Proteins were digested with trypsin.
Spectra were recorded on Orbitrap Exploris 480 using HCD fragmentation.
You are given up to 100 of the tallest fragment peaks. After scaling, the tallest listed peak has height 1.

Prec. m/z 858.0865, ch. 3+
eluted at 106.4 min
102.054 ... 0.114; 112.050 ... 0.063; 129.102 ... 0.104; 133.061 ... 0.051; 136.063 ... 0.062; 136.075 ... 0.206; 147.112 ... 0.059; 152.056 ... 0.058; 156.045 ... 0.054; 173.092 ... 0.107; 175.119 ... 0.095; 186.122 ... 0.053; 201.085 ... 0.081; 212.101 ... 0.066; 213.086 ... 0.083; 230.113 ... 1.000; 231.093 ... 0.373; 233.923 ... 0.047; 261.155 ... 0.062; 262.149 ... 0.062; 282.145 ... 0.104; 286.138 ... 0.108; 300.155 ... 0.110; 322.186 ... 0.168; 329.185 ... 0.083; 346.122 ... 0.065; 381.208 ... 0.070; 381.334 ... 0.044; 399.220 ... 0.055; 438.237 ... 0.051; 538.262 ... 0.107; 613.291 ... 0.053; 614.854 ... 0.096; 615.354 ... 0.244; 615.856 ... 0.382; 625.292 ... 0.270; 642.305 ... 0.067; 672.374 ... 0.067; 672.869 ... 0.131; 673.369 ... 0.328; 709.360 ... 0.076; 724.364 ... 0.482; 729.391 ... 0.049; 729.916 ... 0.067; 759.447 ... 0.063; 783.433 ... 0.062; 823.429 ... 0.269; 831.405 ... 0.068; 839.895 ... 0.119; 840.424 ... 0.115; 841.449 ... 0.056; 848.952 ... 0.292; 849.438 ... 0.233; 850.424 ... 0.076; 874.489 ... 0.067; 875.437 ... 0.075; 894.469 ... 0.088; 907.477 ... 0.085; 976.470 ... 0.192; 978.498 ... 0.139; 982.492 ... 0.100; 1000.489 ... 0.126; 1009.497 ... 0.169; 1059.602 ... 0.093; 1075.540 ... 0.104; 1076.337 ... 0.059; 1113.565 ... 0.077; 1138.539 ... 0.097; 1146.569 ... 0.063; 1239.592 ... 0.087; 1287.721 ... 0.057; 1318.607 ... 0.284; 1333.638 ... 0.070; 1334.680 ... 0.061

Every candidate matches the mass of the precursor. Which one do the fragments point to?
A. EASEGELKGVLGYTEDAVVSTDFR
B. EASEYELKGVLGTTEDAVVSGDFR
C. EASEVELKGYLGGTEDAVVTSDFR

(A)
Matches (b and y ions) = 15 for A, 3 for B and 12 for C.

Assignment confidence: almost certain
Interpreted peaks: 175.12 is y1 | 322.19 is y2 | 538.26 is y4 | 625.29 is y5 | 724.36 is y6 | 823.43 is y7 | 894.47 is y8 | 1009.50 is y9 | 1138.54 is y10 | 1239.59 is y11 | 201.09 is b2 | 1000.49 is b10 | 1113.57 is b11 | 1333.64 is b13 | 839.90 is b16++ | 982.49 is b10-H2O | 102.05 is a1 | 173.09 is a2 | 282.15 is int. GEL-H2O | 286.14 is int. DAV | 300.16 is int. GEL | 346.12 is int. TED | 136.08 is imm(Y)